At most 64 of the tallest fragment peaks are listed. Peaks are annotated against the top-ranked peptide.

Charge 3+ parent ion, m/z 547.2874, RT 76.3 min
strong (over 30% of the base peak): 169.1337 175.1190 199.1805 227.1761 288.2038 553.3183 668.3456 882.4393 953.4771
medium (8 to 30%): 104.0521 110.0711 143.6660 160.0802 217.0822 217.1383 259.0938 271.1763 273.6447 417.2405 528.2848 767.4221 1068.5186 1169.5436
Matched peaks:
175.1190,y1
288.2038,y2
553.3183,y5
668.3456,y6
767.4221,y7
882.4393,y8
953.4771,y9
1068.5186,y10
1169.5436,y11
227.1761,b2
271.1763,y2-NH3
199.1805,a2
217.0822,int. TD
104.0521,immonium M
110.0711,immonium H
Possible sequences:
1. LILMTDADVDGAHIR (prob. 0.99)
Modified residues: none
Precursor error: +0.3 ppm
Bond coverage: 10 of 14
Protein: DNA gyrase subunit B (gyrB, D4GZ01)
Neutral mass: 1638.840 Da
Residues whose order the peaks leave open: L3-M4, G11-H13

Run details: Taxon: Haloferax volcanii. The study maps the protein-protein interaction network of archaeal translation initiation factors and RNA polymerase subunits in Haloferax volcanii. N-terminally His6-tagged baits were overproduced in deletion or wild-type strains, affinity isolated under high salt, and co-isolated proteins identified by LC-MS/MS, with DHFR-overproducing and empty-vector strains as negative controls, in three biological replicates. Nickel-chelating Sepharose affinity eluates dialyzed, trypsin digested, C18 desalted; nanoLC on 50 cm C18 column, Orbitrap Velos Pro, data-dependent CID or HCD MS/MS; Proteome Discoverer SEQUEST search. Conditions of this sample: material: cytoplasmic extract, nickel affinity eluate; extract: His6-tag co-affinity isolation, tryptic digest. The protein sample was treated with trypsin for digestion. Instrument and fragmentation method: LTQ Orbitrap Velos, HCD.